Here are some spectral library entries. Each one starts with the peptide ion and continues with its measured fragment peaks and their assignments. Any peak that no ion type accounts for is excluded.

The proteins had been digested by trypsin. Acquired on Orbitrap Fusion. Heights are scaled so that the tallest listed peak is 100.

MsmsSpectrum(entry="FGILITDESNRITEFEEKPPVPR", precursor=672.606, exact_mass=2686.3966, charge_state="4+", mz_array=[171.11, 175.12, 177.10, 199.18, 205.10, 227.17, 240.13, 258.14, 272.17, 283.18, 284.20, 318.18, 347.22, 403.27, 406.16, 411.75, 431.26, 468.29, 516.35, 544.35, 549.80, 565.34, 643.33, 664.84, 681.67, 693.44, 715.36, 753.05, 790.75, 822.48, 828.44, 847.45, 899.97, 955.49, 964.49, 1022.01, 1064.02, 1072.53, 1129.07], intensity_array=[21, 6, 6, 23, 20, 13, 10, 4, 4, 20, 11, 43, 5, 12, 3, 4, 17, 9, 5, 3, 11, 98, 10, 4, 10, 8, 64, 100, 96, 10, 11, 25, 6, 3, 9, 17, 5, 51, 12], assignment=["int GI", "y1", "a2", "int IL-CO", "b2", "int IL", "int EK-H2O", "int EK", "y2", "y5++", "int GIL", "b3", "y6++", "a4", "int EFE", "y7++", "b4", "y4", "a5", "b5", "y9++", "y5", "y16+++", "y11++", "y17+++", "y6", "y18+++", "y19+++", "y20+++", "y7", "y21+++", "y22+++", "y15++", "y16-H2O++", "y16++", "y17++", "y18-NH3++", "y18++", "y19++"])
Estimated probability: 99%

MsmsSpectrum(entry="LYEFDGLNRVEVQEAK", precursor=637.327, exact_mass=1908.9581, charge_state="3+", mz_array=[200.14, 201.12, 218.15, 249.16, 277.15, 329.18, 347.19, 406.20, 621.84, 679.36, 703.37, 752.89, 808.41, 817.41, 898.95], intensity_array=[4, 3, 11, 42, 15, 3, 4, 5, 27, 12, 4, 39, 14, 100, 37], assignment=["y2-H2O", "y2-NH3", "y2", "a2", "b2", "y3-H2O", "y3", "b3", "y11++", "y12++", "y6", "y13++", "y14-H2O++", "y14++", "y15++"])
Estimated probability: 99%

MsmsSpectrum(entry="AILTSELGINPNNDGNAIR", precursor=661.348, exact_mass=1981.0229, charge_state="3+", mz_array=[157.13, 171.11, 175.12, 185.13, 187.14, 197.13, 212.10, 215.14, 228.13, 285.15, 288.20, 298.21, 359.24, 387.19, 399.26, 431.21, 477.22, 485.74, 530.30, 534.25, 542.76, 597.32, 615.33, 645.33, 684.35, 759.38, 767.43, 785.44, 856.39, 873.42, 880.50, 952.46, 953.44, 970.47, 1067.49, 1084.51, 1197.59, 1254.62], intensity_array=[36, 5, 13, 23, 11, 6, 8, 13, 4, 5, 8, 6, 4, 4, 7, 5, 18, 71, 30, 7, 11, 8, 9, 24, 6, 34, 9, 12, 6, 18, 4, 4, 17, 100, 8, 30, 5, 13], assignment=["a2", "int LG", "y1", "b2", "int LT-CO", "int LT-H2O", "int NP", "int LT", "int IN", "int GIN", "y2", "b3", "y3", "int SELG", "b4", "int LTSE", "y9-NH3++", "y9++", "y5", "y10-NH3++", "y10++", "b6-H2O", "b6", "y6", "y13++", "y7", "b8-H2O", "b8", "y8-NH3", "y8", "b9-H2O", "y9-H2O", "y9-NH3", "y9", "y10-NH3", "y10", "y11", "y12"])
Estimated probability: 99%

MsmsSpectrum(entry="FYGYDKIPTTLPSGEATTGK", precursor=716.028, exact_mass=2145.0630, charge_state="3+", mz_array=[157.10, 181.10, 185.09, 199.11, 204.13, 244.13, 283.14, 305.18, 311.14, 368.16, 406.23, 413.24, 415.20, 424.21, 442.19, 464.21, 477.26, 480.75, 522.28, 584.79, 593.80, 630.33, 641.33, 663.33, 750.36, 774.34, 829.41, 847.41, 869.43, 887.43, 918.47, 960.50, 1000.01, 1061.54, 1085.53, 1168.57, 1186.57, 1241.63, 1259.64, 1282.63, 1299.65], intensity_array=[2, 2, 4, 1, 2, 4, 28, 3, 7, 4, 3, 2, 2, 48, 2, 3, 5, 2, 2, 4, 1, 1, 2, 10, 18, 2, 7, 100, 2, 13, 7, 4, 2, 2, 2, 7, 12, 2, 18, 1, 9], assignment=["int PS-CO", "int PT-H2O", "int PS", "int PT", "y2", "int DK", "a2", "y3", "b2", "b3", "y4", "int IPTT", "y9-H2O++", "y9++", "int PSGEA", "int GYDK", "y5", "y10++", "y11-H2O++", "b10-H2O++", "b10++", "y13++", "b11-H2O++", "y7", "y8", "b6", "y9-H2O", "y9", "b7-H2O", "b7", "y18++", "y10", "y19++", "y11", "b9", "b10-H2O", "b10", "y13-H2O", "y13", "b11-NH3", "b11"])
Estimated probability: 99%